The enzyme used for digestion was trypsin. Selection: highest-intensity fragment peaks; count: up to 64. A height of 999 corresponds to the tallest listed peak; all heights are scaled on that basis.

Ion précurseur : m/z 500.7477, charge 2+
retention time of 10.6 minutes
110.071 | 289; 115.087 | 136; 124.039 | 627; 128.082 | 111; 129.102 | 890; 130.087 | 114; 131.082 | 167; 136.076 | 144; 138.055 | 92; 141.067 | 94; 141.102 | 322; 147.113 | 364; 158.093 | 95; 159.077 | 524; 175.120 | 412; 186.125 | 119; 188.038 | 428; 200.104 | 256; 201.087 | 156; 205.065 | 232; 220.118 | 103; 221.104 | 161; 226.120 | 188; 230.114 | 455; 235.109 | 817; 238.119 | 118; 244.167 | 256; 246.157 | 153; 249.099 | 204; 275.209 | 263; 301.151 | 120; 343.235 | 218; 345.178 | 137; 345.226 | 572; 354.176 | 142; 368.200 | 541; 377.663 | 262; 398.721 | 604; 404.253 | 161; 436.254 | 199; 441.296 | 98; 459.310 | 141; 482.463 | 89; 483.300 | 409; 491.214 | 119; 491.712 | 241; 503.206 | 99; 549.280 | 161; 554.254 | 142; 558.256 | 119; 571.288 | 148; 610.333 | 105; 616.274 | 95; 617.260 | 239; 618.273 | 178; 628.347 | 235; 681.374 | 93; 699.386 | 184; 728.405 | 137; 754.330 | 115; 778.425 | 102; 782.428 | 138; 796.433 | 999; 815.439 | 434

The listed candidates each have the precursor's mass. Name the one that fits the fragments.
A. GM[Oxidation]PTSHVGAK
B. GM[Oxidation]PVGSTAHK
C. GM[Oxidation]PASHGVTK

(C)
Compare the matched b and y ions: 5 for A, 5 for B and 7 for C.

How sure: 0.99
Fragment matches: H immonium 110.071, y1-H2O 129.102, y1-NH3 130.087, b2-CH4SO 141.067, y1 147.113, b2 205.065, b3-CH4SO 238.119, y8^2 398.721, y4 404.253, internal PASHGV 549.280, y6-H2O 610.333, y6 628.347, y7-H2O 681.374, y7 699.386, y8-H2O 778.425, y8 796.433